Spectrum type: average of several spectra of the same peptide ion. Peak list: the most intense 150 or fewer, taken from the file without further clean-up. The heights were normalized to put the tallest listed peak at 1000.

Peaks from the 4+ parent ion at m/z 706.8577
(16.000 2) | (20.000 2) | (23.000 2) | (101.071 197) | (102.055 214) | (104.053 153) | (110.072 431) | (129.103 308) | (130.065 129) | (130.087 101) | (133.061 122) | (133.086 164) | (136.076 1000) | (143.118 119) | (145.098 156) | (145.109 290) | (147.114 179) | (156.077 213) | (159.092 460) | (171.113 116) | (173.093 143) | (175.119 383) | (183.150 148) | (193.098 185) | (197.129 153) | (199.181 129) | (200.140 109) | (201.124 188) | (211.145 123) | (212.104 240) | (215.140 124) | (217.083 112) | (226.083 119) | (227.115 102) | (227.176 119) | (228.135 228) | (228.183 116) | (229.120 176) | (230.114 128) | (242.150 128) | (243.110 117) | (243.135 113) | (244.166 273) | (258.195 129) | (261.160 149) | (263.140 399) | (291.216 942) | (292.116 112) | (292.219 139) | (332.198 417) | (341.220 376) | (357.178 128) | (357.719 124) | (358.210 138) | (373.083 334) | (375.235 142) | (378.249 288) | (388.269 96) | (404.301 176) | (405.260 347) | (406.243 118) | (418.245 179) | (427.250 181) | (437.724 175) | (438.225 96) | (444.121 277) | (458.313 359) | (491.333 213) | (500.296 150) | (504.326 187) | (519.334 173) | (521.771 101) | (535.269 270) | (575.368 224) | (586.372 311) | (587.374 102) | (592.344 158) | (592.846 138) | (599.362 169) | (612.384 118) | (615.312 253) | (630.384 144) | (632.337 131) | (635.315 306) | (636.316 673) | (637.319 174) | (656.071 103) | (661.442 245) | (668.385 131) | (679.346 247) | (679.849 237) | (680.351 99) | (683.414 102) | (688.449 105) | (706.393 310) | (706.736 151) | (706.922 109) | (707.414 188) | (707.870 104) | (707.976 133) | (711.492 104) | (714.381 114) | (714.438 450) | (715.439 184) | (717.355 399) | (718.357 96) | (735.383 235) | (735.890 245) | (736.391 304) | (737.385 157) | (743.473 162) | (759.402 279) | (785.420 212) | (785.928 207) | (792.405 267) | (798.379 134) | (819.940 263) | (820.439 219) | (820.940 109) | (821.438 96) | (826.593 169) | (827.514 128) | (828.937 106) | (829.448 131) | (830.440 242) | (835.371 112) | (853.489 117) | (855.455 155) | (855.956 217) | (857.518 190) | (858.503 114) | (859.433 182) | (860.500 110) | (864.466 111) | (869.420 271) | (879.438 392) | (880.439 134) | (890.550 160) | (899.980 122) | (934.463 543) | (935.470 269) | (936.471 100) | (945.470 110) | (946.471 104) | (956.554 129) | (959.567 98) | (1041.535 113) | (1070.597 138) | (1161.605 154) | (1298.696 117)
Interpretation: (+144.10)-LTTPTYGDLNHLVSAAM(+15.99)SGVTC(+57.02)SLR
Match probability: 99%
PTMs: an iTRAQ 4-plex tag on the N-terminus, oxidation on M17 and carbamidomethylation on C22; Formula: C117[13C]3H198N33[15N]O40S2; Calculated mass: 2823.4017 Da; Matched intensity: 28%; Source protein: Tubulin beta chain (PF10_0084, Q7KQL5); Residues: 217-241; Taxon: Plasmodium falciparum; Residues the ladder does not order: T2-H11, S23-L24
Ions assigned: immonium M (104.053) | immonium H (110.072) | immonium Y (136.076) | intact tag (145.109) | y1 (175.119) | SAA-H2O internal (212.104) | SAA internal (230.114) | b1 (258.195) | y3-NH3 (358.210) | y3 (375.235) | y4 (535.269) | y5 (636.316) | y5 isotope (637.319) | b11(2+) (679.346) | b11(2+) isotope (679.849) | b11(2+) 2nd isotope (680.351) | y6 (735.383) | b12(2+) (735.890) | b12(2+) isotope (736.391) | b13(2+) (785.420) | b13(2+) isotope (785.928) | y7 (792.405) | b14-H2O(2+) (819.940) | b14-H2O(2+) isotope (820.439) | b14-H2O(2+) 2nd isotope (820.940) | b14-H2O(2+) 3rd isotope (821.438) | b14(2+) (828.937) | b14(2+) isotope (829.448) | b15-H2O(2+) (855.455) | b15-NH3(2+) (855.956) | b15(2+) (864.466) | y8 (879.438) | y8 isotope (880.439) | b16(2+) (899.980)

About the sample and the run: Sample organism: Plasmodium falciparum. Which fragmentation method? HCD.